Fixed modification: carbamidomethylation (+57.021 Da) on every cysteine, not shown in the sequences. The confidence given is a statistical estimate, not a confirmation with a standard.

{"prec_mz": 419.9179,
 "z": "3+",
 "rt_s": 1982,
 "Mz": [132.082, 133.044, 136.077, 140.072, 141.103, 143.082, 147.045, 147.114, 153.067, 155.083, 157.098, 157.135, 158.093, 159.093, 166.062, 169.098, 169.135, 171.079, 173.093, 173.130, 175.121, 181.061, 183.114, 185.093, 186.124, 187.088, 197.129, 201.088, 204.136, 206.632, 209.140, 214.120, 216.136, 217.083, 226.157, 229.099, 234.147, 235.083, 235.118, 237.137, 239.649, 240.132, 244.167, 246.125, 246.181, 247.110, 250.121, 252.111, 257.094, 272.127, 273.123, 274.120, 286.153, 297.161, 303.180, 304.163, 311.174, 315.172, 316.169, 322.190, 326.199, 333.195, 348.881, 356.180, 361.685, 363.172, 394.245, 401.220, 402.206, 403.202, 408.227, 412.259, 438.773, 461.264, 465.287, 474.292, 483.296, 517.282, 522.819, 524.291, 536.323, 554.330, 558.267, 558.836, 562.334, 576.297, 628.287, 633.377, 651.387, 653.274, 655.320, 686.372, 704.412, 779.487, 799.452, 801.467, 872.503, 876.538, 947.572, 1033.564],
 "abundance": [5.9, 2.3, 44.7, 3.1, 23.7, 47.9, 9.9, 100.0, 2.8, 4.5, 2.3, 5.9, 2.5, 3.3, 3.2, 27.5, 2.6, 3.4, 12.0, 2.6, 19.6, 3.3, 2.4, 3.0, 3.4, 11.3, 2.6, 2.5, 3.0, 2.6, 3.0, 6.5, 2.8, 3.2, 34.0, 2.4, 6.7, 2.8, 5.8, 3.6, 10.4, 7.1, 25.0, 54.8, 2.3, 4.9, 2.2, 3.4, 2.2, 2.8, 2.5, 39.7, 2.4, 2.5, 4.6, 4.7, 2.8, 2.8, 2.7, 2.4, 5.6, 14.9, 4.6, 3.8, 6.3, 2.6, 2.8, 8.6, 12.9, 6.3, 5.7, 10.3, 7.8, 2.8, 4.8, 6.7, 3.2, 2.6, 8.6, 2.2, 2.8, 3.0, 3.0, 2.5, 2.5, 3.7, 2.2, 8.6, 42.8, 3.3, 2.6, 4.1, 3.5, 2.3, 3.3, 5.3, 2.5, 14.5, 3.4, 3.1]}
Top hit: AAAPAPKPAAPAPK - 99%
PTMs: none
Calculated monoisotopic mass: 1256.7241 Da
Error: +6.2 ppm
Matched intensity: 41%
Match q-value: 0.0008
Protein's organism: Bombyx mori
Neutral mass: 1256.732 Da
Stretches of unproven order: P11-A12
Explained peaks: 147.114 = y(1), 143.082 = b(2), 651.387 = y(7), 226.157 = y(2)-H2O, 244.167 = y(2), 876.538 = y(9), 412.259 = y(4), 522.819 = y(11)++, 438.773 = y(9)++, 474.292 = y(10)++, 214.120 = b(3), 408.227 = int PAAPA, 326.199 = y(7)++, 465.287 = int PKPAA, 348.881 = y(11)+++, 704.412 = b(8), 947.572 = y(10), 186.124 = a(3), 483.296 = y(5), 554.330 = y(6), 394.245 = y(4)-H2O, 311.174 = b(4), 206.632 = y(4)++, 779.487 = y(8)

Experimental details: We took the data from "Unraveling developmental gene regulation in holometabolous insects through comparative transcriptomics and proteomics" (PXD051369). Organism of origin: Bombyx mori. Sample conditions: material: whole animal; time: egg, freshly laid (white); stage: egg. Proteolytic enzyme: trypsin. MS2 spectra: HCD, acquired on Orbitrap Exploris 480.